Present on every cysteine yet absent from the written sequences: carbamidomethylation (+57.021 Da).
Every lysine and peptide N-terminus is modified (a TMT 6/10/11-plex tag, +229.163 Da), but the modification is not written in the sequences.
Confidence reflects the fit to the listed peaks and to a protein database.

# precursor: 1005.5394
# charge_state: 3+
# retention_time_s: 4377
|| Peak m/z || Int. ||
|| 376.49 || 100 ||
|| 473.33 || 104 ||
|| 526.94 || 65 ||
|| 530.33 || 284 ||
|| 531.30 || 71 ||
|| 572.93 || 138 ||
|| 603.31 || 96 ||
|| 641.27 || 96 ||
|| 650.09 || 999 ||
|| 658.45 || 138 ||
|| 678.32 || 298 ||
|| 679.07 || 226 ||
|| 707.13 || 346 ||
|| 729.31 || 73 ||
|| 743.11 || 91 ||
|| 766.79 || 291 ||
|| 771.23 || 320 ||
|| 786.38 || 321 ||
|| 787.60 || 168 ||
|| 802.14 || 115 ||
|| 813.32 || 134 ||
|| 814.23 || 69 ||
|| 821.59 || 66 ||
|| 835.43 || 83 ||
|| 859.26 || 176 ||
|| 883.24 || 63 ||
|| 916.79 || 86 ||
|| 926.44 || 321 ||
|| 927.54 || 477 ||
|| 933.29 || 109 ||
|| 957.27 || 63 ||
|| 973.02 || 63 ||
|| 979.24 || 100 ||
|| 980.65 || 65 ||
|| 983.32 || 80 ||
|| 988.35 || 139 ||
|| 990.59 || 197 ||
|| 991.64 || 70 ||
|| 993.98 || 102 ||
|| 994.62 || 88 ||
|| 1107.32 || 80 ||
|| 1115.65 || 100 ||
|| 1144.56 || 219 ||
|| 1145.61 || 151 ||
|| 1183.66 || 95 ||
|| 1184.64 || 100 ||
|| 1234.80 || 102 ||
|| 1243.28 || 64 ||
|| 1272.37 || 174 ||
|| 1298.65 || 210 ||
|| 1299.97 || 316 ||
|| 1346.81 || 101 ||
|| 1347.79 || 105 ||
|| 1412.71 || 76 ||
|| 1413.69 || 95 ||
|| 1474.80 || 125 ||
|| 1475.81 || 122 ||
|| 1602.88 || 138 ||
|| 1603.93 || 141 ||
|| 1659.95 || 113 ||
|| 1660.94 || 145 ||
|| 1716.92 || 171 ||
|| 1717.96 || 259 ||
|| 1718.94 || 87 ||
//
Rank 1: VCNPIISGLYQGAGGPGPGGFGAQGPK
Confidence in the match: 0.99
Could also be: none
Formula: C129[13C]8H214N34[15N]2O38S; Error: +3.8 ppm; Intensity explained: 68%; Protein: Heat shock 70 kDa protein 1A (HSPA1A, P0DMV8); Organism: Homo sapiens; Cleavage: one end was not made by the enzyme
Fragment annotation: 376.49 y1 | 473.33 y2 | 530.33 y3 | 531.30 y3 M+1 | 572.93 y10²⁺ | 603.31 b3 | 641.27 y4-NH3 | 650.09 y12²⁺ | 658.45 y4 | 678.32 y13²⁺ | 707.13 y14²⁺ | 729.31 y5 | 771.23 y16²⁺ | 786.38 y6 | 802.14 b13²⁺ | 813.32 b5 | 814.23 b5 M+1 | 821.59 b14-H2O²⁺ | 835.43 y17²⁺ | 859.26 b15²⁺ | 916.79 y18²⁺ | 926.44 b6 | 933.29 y7 | 973.02 y19²⁺ | 990.59 y8 | 991.64 y8 M+1 | 1144.56 y10 | 1145.61 y10 M+1 | 1183.66 b9 | 1184.64 y11-NH3 | 1243.28 b24²⁺ | 1298.65 y12 | 1346.81 b10 | 1347.79 b10 M+1 | 1412.71 y14 | 1474.80 b11 | 1475.81 b11 M+1 | 1602.88 b13 | 1603.93 b13 M+1 | 1659.95 b14 | 1660.94 b14 M+1 | 1716.92 b15

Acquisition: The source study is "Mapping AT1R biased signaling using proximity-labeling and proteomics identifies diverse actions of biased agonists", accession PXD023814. The sample derives from Homo sapiens. Cleaved with trypsin. Fragment ions were generated by CID. Fragment m/z values are accurate only to about 0.5.